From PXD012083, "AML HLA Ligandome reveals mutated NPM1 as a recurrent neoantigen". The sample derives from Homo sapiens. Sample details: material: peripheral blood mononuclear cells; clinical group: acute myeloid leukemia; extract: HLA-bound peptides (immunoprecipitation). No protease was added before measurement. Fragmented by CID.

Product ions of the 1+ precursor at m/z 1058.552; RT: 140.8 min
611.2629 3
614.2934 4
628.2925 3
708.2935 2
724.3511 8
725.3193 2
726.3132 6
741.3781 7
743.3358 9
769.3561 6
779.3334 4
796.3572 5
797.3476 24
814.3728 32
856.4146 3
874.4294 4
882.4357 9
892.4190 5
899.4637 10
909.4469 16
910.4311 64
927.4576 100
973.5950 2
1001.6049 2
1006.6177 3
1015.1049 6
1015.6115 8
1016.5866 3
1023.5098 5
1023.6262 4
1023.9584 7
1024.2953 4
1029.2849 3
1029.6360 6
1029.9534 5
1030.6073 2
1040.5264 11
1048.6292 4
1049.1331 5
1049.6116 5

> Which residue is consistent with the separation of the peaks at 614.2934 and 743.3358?
Spacing 129.0424 -> glutamate (E), residue mass 129.0426.

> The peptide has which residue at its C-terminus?
Leucine or isoleucine (L/I)

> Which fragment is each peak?
874.4294 y7 | 614.2934 b5 | 743.3358 b6 +E | 814.3728 b7 +A | 927.4576 b8 +L | 856.4146 y7-H2O | 725.3193 b6-H2O | 726.3132 b6-NH3 | 796.3572 b7-H2O | 797.3476 b7-NH3 | 909.4469 b8-H2O | 910.4311 b8-NH3 | 899.4637 a8

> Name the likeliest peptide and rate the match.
{"ALWNEEALL": "99%"}

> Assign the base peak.
The ion at m/z 927.4576 is b8, corresponding to the first 8 residues (ALWNEEAL), charge 1+.

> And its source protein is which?
Delta(14)-sterol reductase LBR (LBR, Q14739), residues 434 to 442.

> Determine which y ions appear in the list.
y7.